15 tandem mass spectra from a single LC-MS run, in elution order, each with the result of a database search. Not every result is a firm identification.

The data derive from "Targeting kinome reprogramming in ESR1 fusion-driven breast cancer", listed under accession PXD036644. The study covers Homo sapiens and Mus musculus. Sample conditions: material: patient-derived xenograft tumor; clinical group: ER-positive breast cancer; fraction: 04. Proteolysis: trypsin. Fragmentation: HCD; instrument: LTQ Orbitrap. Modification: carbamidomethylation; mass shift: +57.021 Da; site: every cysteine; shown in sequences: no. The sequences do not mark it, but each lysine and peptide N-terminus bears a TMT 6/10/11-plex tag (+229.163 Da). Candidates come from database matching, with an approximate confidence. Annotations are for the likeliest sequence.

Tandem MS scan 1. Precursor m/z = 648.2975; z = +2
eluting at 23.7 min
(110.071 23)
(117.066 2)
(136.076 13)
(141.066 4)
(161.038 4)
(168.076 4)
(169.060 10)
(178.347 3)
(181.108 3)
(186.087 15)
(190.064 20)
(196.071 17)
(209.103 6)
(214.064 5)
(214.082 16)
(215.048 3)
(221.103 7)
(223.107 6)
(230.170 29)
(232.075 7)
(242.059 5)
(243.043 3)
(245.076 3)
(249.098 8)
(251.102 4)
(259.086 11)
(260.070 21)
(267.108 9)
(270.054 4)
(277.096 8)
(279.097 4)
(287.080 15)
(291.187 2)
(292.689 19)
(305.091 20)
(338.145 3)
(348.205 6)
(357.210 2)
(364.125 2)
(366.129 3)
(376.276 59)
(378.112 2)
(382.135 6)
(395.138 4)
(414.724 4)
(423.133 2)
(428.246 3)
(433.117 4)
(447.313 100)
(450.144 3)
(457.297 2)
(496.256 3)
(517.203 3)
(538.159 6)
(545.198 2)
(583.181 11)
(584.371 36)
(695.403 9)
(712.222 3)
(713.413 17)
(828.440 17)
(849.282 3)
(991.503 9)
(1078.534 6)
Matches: no confident match

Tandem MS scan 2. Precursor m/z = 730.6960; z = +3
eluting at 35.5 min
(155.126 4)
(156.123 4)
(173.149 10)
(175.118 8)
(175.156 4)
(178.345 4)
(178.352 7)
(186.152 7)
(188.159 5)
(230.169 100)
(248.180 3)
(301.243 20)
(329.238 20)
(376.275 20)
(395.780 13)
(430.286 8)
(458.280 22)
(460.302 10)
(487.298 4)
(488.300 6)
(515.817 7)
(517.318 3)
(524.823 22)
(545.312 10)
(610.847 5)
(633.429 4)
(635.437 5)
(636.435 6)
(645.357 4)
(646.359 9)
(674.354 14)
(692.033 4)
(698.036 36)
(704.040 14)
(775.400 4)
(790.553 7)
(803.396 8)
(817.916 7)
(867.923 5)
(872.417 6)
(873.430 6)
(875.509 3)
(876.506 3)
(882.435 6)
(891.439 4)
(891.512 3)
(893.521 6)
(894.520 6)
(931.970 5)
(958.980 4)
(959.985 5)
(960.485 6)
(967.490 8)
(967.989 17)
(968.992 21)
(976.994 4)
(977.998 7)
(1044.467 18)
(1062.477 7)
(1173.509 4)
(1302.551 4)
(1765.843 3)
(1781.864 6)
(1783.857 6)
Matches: no peptide assigned

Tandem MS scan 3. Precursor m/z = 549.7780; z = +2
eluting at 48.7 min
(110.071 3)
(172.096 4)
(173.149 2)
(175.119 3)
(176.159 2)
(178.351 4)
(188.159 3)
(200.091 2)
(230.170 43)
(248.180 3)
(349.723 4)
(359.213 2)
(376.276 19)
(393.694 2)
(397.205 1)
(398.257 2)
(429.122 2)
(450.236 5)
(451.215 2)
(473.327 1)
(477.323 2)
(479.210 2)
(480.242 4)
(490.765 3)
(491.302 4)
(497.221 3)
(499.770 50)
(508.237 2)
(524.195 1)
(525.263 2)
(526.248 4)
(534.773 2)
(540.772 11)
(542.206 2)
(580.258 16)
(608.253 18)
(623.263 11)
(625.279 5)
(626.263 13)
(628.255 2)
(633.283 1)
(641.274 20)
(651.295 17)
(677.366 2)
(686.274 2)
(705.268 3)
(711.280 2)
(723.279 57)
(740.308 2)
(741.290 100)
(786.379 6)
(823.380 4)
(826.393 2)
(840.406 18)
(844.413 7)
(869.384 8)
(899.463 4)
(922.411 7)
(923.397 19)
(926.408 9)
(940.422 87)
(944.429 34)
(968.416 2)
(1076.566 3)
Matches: no confident match

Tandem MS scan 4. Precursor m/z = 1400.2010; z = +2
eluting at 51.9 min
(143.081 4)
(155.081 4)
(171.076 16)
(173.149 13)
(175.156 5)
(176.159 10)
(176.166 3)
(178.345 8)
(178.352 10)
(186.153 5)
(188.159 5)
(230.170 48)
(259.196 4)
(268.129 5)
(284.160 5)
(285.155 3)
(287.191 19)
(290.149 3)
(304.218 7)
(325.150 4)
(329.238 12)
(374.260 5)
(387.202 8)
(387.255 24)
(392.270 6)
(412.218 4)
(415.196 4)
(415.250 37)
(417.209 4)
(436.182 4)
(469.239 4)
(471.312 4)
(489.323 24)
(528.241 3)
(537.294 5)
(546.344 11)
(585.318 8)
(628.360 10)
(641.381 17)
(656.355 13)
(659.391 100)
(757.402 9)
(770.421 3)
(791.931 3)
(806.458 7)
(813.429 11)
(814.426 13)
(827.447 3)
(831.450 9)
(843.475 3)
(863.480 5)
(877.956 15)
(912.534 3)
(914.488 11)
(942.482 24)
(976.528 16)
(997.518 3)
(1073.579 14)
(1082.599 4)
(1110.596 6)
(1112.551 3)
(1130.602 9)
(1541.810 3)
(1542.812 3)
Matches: no peptide assigned

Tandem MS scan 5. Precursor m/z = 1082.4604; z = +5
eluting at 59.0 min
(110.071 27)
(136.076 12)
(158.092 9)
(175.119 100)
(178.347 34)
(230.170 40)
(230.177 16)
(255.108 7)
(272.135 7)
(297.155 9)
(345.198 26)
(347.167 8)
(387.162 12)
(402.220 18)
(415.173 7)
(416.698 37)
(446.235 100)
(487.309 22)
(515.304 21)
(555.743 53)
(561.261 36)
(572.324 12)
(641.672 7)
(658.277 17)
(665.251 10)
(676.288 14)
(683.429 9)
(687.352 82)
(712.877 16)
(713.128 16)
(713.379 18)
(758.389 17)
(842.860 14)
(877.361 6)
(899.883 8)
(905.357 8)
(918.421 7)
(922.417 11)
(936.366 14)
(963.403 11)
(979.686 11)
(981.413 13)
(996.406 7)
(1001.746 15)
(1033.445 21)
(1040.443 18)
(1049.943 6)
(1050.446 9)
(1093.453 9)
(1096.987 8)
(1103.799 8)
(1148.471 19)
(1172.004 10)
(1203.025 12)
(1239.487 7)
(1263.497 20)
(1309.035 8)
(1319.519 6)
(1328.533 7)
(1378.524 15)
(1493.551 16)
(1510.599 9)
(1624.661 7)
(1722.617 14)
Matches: none found

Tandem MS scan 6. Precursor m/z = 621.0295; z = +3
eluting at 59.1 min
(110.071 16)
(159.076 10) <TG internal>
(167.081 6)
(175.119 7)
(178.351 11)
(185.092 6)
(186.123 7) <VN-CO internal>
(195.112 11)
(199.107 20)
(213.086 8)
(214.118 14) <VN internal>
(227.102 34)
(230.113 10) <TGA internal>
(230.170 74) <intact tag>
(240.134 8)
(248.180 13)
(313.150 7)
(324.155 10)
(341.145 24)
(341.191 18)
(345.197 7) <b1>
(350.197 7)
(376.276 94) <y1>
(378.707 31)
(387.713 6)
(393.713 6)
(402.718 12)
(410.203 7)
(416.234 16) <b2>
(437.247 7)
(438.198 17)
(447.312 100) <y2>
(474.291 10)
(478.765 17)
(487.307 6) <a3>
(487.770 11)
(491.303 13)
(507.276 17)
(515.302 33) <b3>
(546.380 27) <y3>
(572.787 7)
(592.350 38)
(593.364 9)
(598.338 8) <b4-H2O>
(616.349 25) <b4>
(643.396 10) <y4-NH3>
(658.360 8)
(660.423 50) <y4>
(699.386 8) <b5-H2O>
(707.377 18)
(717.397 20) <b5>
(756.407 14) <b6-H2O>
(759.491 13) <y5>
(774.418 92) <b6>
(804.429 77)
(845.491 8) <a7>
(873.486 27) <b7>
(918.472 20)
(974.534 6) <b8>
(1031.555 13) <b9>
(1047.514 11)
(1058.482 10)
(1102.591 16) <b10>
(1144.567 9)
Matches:
1. DAVTTGVTGAVNVAK (99%)
Chemical formula: C75[13C]8H143N19[15N]2O26; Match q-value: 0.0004; Source protein: Perilipin-4 (PLIN4, Q96Q06); Protein positions: 962-976; Taxon: Homo sapiens

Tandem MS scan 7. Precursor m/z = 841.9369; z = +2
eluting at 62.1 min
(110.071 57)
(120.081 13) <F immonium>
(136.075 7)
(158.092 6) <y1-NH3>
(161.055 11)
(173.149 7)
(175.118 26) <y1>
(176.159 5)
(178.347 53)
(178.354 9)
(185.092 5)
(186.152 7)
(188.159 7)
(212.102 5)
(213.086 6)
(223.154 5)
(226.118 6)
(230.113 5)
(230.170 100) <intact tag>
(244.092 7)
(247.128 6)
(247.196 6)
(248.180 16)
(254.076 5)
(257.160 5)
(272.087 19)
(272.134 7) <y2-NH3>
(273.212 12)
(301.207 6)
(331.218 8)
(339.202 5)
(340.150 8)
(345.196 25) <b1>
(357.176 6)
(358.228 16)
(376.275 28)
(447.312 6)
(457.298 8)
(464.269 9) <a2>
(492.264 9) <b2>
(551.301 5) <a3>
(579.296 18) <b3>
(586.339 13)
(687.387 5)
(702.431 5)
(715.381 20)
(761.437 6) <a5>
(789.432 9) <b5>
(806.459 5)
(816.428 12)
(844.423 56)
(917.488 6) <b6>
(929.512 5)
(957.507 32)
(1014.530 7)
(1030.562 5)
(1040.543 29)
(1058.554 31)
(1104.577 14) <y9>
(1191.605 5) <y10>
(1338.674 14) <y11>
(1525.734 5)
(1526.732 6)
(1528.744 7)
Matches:
1. DFSPLQTQTFNR (99%)
Chemical formula: C72[13C]4H116N19[15N]O23; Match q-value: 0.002; Source protein: Rho GTPase-activating protein 11A (ARHGAP11A, Q6P4F7); Protein positions: 673-684; Taxon: Homo sapiens

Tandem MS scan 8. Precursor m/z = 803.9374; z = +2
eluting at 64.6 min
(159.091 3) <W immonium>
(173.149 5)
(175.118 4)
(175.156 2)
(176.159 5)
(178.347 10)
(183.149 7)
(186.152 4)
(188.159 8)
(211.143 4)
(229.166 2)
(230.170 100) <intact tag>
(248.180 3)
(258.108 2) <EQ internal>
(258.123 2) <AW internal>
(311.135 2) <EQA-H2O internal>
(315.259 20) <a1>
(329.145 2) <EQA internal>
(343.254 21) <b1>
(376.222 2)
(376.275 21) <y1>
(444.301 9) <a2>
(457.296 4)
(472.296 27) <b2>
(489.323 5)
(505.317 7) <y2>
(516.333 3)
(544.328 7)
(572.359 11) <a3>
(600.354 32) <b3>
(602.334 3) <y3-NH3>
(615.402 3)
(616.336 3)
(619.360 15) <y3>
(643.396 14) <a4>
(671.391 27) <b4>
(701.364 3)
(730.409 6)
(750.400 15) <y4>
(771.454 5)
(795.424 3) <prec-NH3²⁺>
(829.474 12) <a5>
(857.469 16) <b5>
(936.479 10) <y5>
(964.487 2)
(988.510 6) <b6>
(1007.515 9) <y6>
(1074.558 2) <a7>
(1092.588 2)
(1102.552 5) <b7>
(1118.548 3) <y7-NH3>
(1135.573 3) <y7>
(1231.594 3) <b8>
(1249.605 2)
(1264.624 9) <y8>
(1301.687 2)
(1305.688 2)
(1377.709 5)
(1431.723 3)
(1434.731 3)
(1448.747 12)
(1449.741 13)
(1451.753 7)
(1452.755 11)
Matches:
1. LEQAWMNEK (99%)
Chemical formula: C66[13C]8H117N15[15N]2O20S; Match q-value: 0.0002

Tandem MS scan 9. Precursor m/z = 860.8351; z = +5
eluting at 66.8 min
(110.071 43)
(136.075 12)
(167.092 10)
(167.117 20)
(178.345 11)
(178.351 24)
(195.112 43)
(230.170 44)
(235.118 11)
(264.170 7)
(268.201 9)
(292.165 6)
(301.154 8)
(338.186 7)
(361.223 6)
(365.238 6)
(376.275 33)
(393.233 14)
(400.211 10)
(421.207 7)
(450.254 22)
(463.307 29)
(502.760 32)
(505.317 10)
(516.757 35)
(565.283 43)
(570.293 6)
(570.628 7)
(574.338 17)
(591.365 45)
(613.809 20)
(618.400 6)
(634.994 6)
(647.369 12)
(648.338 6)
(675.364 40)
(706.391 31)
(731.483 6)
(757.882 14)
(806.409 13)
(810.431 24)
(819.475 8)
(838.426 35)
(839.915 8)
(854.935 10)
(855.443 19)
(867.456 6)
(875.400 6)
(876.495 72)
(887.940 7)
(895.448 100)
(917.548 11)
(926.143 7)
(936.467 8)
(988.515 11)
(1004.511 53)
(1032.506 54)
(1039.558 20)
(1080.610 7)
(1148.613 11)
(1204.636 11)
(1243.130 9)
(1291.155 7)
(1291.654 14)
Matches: no confident match

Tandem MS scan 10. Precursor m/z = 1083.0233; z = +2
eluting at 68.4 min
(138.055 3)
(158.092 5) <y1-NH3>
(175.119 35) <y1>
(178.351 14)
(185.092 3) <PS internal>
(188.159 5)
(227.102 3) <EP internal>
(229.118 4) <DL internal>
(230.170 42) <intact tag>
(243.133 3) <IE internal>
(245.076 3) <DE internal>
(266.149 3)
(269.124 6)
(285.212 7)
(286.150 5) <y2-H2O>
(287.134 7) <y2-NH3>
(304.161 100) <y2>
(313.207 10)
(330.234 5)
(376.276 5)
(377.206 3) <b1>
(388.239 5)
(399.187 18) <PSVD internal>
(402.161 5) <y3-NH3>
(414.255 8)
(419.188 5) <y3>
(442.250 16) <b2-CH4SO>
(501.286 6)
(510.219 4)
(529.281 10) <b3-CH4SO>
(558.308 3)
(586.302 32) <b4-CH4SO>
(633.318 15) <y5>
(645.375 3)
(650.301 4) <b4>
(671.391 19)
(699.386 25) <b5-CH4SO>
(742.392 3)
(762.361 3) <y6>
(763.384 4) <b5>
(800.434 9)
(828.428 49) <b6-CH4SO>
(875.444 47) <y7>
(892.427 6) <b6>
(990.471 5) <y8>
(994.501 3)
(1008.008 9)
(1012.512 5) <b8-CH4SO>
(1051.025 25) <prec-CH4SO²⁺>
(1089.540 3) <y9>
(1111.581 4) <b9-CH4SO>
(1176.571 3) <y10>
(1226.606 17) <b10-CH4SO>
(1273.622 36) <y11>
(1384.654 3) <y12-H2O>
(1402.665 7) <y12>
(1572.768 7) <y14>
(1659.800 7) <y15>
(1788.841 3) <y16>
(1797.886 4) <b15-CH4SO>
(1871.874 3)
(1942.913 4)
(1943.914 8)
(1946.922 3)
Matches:
1. M[Oxidation]ESGIEPSVDLETLDER (99%)
Chemical formula: C87[13C]4H150N21[15N]O36S; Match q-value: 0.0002

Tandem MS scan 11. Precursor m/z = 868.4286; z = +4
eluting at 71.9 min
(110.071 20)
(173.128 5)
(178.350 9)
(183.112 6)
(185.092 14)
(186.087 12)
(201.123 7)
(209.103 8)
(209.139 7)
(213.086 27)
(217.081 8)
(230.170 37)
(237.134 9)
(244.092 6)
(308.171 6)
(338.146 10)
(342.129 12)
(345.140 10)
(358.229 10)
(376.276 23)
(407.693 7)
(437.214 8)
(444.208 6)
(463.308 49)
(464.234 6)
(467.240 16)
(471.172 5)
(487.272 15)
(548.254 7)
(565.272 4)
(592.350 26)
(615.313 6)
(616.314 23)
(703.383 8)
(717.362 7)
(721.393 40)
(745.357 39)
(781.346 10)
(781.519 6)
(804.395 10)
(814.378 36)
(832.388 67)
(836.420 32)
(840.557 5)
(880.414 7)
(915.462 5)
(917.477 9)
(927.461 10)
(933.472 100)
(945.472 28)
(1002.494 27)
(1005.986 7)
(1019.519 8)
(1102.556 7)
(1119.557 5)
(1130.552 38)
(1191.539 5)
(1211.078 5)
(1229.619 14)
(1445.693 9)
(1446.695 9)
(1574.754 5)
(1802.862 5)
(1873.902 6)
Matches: no confident match

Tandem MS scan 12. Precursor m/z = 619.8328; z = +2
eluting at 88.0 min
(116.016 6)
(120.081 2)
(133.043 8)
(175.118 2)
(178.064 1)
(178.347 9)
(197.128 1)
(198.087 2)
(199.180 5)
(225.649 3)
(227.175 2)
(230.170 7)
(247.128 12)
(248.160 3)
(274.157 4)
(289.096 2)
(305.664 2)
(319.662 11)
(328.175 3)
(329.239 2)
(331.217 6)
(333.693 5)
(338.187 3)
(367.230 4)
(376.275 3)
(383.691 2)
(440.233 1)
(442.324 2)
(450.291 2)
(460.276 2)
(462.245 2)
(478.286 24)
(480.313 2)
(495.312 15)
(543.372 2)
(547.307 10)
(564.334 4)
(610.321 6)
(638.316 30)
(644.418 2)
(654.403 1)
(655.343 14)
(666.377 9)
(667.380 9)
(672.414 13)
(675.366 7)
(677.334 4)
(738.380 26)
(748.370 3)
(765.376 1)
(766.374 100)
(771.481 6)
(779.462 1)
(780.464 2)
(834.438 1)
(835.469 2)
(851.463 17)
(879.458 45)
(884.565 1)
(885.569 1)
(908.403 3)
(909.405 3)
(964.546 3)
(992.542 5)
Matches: none found

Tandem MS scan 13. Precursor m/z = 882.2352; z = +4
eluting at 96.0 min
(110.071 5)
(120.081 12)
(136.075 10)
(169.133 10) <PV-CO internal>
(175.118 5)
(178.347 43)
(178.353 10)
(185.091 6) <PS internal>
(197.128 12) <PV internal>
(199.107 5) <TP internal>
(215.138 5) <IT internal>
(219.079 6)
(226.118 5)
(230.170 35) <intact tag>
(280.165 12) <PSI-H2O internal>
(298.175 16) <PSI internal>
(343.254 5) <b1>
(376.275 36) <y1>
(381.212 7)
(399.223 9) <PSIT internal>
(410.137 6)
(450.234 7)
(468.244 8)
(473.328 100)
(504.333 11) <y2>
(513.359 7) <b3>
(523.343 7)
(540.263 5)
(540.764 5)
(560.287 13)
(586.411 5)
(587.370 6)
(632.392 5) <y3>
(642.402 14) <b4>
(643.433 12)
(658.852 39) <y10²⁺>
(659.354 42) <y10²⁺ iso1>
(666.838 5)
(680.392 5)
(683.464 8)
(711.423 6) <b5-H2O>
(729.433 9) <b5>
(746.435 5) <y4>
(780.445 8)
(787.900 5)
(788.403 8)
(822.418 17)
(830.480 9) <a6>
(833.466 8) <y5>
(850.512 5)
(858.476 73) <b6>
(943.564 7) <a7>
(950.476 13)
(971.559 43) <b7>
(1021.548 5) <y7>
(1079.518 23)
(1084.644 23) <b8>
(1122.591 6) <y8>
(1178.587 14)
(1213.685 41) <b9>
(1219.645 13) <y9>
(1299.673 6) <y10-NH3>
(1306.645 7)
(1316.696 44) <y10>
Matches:
1. LGLESEILEPSITPVTSTIPPTSTSNQQK (99%)
Chemical formula: C149[13C]8H263N35[15N]2O53; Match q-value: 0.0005; Source protein: WW domain-binding protein 4 (WBP4, O75554); Protein positions: 83-111; Taxon: Homo sapiens

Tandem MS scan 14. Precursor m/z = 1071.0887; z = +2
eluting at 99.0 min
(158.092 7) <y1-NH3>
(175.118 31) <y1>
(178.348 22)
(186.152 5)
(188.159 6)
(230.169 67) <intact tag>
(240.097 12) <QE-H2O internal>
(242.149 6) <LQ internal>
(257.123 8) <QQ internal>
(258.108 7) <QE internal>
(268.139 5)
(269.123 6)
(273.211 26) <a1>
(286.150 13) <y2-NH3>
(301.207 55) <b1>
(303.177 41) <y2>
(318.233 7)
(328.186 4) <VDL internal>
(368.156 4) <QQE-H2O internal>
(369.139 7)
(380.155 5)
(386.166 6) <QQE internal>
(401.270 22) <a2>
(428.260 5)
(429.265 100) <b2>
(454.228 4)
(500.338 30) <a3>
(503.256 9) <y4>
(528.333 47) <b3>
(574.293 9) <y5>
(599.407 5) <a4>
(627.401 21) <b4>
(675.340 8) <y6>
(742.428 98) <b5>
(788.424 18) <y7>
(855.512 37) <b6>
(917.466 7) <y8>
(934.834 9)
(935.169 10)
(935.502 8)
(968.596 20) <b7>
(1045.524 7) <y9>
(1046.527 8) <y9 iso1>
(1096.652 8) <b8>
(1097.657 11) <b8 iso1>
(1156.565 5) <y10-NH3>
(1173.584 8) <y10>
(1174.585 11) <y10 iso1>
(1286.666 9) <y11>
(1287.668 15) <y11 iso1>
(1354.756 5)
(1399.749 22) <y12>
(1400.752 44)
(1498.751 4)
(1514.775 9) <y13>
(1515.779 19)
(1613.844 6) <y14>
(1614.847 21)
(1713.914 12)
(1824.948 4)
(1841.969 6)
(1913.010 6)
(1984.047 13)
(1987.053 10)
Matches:
1. AQVVDLLQQELTAAEQR (99%)
Chemical formula: C89[13C]4H158N25[15N]O31; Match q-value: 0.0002; Source protein: Golgin subfamily B member 1 (GOLGB1, Q14789); Protein positions: 272-288; Taxon: Homo sapiens

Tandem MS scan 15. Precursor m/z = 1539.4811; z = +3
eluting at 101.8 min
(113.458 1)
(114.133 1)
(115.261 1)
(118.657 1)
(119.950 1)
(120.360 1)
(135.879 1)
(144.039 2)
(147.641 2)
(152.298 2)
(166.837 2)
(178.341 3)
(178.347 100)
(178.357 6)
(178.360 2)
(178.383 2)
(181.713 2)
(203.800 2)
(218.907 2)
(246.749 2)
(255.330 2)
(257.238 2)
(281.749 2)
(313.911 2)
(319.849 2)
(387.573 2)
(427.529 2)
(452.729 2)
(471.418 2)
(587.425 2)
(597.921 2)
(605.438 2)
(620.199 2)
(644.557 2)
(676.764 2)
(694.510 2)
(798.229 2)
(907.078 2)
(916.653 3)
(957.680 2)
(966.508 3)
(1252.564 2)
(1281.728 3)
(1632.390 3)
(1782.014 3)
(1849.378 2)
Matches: unassigned